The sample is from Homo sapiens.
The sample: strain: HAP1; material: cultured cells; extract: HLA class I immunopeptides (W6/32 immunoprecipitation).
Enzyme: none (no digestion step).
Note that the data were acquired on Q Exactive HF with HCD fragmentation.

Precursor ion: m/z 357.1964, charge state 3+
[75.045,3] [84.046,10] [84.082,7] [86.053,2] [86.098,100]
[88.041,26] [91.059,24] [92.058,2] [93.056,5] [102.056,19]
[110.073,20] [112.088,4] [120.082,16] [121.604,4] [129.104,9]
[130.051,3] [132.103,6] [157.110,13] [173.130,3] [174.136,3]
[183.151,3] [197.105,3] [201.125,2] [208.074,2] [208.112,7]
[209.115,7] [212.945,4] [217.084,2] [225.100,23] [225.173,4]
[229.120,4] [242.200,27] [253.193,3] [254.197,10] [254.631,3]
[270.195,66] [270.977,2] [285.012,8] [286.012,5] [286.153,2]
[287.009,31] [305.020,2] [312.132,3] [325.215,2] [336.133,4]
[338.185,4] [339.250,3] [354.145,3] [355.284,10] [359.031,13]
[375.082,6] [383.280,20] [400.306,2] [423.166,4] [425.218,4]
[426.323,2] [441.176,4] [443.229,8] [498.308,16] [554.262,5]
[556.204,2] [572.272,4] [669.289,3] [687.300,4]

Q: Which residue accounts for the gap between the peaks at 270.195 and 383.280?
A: The spacing comes out at 113.085. That corresponds to leucine or isoleucine (L/I), residue mass 113.084.

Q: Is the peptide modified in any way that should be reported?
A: No reportable modification.

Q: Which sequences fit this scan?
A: RILDESHSI
Confidence in the match: near certain
Alternative assignments: none in contention

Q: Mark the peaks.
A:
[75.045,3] [?] [84.046,10] [imm. E-H2O] [84.082,7] [?] [86.053,2] [?] [86.098,100] [imm. L/I]
[88.041,26] [imm. D] [91.059,24] [?] [92.058,2] [?] [93.056,5] [?] [102.056,19] [imm. E]
[110.073,20] [imm. H] [112.088,4] [imm. R-NH3] [120.082,16] [?] [121.604,4] [?] [129.104,9] [?]
[130.051,3] [?] [132.103,6] [y1] [157.110,13] [?] [173.130,3] [?] [174.136,3] [?]
[183.151,3] [?] [197.105,3] [internal SH-CO] [201.125,2] [y2-H2O] [208.074,2] [?] [208.112,7] [?]
[209.115,7] [?] [212.945,4] [?] [217.084,2] [internal ES] [225.100,23] [internal SH] [225.173,4] [?]
[229.120,4] [internal LD] [242.200,27] [a2] [253.193,3] [?] [254.197,10] [?] [254.631,3] [?]
[270.195,66] [b2] [270.977,2] [?] [285.012,8] [?] [286.012,5] [?] [286.153,2] [?]
[287.009,31] [?] [305.020,2] [?] [312.132,3] [internal SHS] [325.215,2] [?] [336.133,4] [internal ESH-H2O]
[338.185,4] [y3-H2O] [339.250,3] [?] [354.145,3] [internal ESH] [355.284,10] [a3] [359.031,13] [?]
[375.082,6] [?] [383.280,20] [b3] [400.306,2] [?] [423.166,4] [?] [425.218,4] [y4-H2O]
[426.323,2] [?] [441.176,4] [internal ESHS] [443.229,8] [y4] [498.308,16] [b4] [554.262,5] [y5-H2O]
[556.204,2] [?] [572.272,4] [y5] [669.289,3] [y6-H2O] [687.300,4] [y6]

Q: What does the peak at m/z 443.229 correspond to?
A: The ion y4 accounts for m/z 443.229: the last 4 residues (SHSI), charge 1+.

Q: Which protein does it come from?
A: Chromodomain-helicase-DNA-binding protein 8 (CHD8, Q9HCK8), residues 728 to 736.

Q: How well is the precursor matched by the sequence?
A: The calculated m/z equals 357.1927; accordingly, the error equals +10.3 ppm.